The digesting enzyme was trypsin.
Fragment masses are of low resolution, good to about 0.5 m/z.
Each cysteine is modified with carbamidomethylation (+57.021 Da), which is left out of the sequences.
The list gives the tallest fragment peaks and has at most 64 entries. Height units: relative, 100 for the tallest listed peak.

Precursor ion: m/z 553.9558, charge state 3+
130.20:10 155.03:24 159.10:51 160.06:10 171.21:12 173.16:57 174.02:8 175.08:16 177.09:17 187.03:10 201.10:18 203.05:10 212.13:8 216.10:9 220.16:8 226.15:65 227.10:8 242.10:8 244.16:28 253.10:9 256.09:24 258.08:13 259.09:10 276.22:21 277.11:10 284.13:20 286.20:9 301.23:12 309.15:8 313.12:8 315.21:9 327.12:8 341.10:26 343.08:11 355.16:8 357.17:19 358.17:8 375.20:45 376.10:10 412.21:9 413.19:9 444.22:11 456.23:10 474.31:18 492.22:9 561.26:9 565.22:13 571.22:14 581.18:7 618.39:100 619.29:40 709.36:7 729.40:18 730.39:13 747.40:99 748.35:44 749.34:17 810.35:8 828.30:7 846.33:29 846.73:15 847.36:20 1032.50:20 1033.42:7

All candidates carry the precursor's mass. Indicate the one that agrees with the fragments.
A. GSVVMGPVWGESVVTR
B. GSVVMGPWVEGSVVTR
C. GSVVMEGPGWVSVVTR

B

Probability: 99%
Assigned peaks:
mz,ion
159.10,immonium W
175.08,y1
216.10,a3
226.15,b3-H2O
244.16,b3
276.22,y2
343.08,b4
375.20,y3
376.10,y3+i
456.23,b5-H2O or y4-H2O
474.31,y4
561.26,y5
565.22,y10²⁺
618.39,y6
619.29,y6+i
709.36,y13²⁺
729.40,y7-H2O
747.40,y7
748.35,y7+i
846.33,y8
1032.50,y9
1033.42,y9+i